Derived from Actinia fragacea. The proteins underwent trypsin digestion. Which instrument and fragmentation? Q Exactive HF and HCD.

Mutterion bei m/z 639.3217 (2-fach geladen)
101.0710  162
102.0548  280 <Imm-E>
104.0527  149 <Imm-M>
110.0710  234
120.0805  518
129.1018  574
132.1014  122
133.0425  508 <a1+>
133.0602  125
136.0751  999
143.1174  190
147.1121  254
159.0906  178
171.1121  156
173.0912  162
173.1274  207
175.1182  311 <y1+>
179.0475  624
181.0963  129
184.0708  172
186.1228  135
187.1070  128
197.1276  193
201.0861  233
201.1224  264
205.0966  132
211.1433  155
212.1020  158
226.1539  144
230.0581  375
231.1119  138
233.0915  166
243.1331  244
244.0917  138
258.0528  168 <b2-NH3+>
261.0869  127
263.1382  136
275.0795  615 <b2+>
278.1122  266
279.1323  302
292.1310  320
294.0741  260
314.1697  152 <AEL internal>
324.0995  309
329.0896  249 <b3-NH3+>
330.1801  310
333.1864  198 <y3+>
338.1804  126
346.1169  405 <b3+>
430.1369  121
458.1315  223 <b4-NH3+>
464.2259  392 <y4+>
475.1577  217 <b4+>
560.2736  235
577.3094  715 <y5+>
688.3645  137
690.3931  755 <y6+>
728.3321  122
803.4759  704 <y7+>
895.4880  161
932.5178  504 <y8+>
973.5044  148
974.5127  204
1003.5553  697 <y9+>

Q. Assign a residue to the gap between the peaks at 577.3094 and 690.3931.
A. The observed gap, 113.0837, agrees with the residue mass of leucine or isoleucine (L/I), 113.0841.

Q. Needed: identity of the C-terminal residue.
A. The residue is arginine (R).

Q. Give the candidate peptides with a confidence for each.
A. C[+57.0215]NAELIIMGTR (99%)